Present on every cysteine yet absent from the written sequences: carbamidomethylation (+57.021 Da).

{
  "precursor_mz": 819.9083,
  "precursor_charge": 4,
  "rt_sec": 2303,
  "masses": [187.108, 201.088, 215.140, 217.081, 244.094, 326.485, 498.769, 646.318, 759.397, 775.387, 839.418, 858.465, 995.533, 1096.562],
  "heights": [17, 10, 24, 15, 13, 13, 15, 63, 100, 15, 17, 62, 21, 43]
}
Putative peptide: KVEIAESGDSSFIKGDQM(ox)ELTHVLVENER
Conf.: 0.60
Precursor neutral mass: 3275.604 Da
Peak assignments:
  201.088 AE internal
  215.140 LT internal
  217.081 ES internal
  244.094 DQ internal
  646.318 y5
  759.397 y6
  858.465 y7
  995.533 y8
  1096.562 y9

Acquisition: enzyme=trypsin. Tandem mass spectra were obtained on Q Exactive by means of HCD fragmentation.